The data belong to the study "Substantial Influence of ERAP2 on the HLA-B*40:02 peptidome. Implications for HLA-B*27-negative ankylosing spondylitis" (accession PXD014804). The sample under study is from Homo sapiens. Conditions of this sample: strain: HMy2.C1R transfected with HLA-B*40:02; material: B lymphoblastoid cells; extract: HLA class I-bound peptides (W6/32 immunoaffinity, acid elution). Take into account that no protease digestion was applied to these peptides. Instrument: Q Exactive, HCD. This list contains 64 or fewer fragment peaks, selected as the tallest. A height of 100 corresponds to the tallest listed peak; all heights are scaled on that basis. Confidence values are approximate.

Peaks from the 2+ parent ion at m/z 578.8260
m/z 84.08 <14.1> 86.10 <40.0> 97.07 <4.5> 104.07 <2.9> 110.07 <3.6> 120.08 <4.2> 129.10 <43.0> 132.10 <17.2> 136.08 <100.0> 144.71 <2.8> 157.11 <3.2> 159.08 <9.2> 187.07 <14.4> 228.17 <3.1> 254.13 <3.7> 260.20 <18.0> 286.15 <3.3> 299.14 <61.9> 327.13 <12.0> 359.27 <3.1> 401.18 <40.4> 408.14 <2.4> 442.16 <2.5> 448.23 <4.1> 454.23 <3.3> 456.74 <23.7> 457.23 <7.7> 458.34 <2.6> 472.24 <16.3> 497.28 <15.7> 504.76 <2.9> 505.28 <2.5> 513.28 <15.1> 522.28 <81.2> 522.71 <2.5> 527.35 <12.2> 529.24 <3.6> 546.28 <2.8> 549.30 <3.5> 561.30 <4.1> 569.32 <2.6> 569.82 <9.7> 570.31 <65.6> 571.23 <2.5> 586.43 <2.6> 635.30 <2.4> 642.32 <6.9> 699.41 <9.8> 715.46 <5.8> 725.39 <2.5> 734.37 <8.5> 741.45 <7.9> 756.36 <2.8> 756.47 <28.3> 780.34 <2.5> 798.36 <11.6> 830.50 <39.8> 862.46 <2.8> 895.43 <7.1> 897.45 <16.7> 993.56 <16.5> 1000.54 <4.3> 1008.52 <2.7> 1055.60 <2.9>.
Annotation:
132.10  y1 +I
756.47  y6
1000.54  y8 +ED
286.15  b2 +RE
401.18  b3 +D
529.24  b4 +Q
642.32  b5 +I
756.36  b6 +N
456.74  b7++ +R
513.28  b8++ +L
895.43  b7-NH3
448.23  b7-NH3++
1008.52  b8-NH3
504.76  b8-NH3++
569.82  precursor-H2O++
570.31  precursor-NH3++
86.10  Imm-L/I
Top hit: REDQINRLI
Assignment confidence: 99%
Calculated mass: 1155.6360 Da | Share of listed intensity explained: 32% | Cleavages seen: 8 of 8 | Neutral mass: 1155.637 Da